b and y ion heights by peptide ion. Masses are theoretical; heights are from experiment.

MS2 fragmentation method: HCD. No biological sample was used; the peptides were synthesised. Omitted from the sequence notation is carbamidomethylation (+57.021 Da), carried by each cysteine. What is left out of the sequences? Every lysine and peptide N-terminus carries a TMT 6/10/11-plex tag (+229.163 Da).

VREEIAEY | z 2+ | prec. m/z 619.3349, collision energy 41
182.0812/36 "y1"
329.2386/11 "b1"
372.2161/100 "b4 2+"
428.7581/21 "b5 2+"
464.2767/25 "b6 2+"
485.3397/3 "b2"
528.7980/25 "b7 2+"
614.3823/9 "b3"
743.4249/46 "b4"
856.5090/17 "b5"
927.5461/11 "b6"
1056.5887/4 "b7"

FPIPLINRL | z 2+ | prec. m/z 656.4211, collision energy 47
288.2030/10 "y2"
363.2371/1 "y6 2+"
377.2386/100 "b1"
402.2459/16 "y3"
474.2914/24 "b2"
515.3300/10 "y4"
587.3754/60 "b3"
628.4141/4 "y5"
684.4282/2 "b4"
725.4669/20 "y6"
797.5123/10 "b5"
838.5509/2 "y7"
935.6036/18 "y8"

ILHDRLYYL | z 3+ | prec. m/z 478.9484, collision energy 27
132.1019/21 "y1"
295.1652/10 "y2"
297.2023/4 "b3 2+"
343.2543/3 "b1"
354.7157/1 "b4 2+"
432.7663/7 "b5 2+"
456.3383/8 "b2"
489.3083/12 "b6 2+"
490.2534/2 "y7 2+"
570.8400/100 "b7 2+"
652.3716/77 "b8 2+"
708.4242/2 "b4"
727.4138/1 "y5"
842.4407/5 "y6"

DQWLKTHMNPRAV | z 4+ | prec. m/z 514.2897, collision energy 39
118.0863/7 "y1"
189.1234/3 "y2"
345.1971/44 "b1"
412.7134/12 "y7 2+"
442.2773/70 "y4"
456.5994/7 "b7 3+"
463.2373/2 "y8 2+"
473.2557/83 "b2"
538.2938/9 "b9 3+"
556.3202/53 "y5"
565.3422/100 "b5 2+"
615.8660/47 "b6 2+"
641.8662/22 "y9 2+"
659.3350/47 "b3"
684.3954/9 "b7 2+"
687.3607/65 "y6"
698.4083/9 "y10 2+"
772.4191/9 "b4"
806.9371/2 "b9 2+"
824.4196/16 "y7"
925.4672/8 "y8"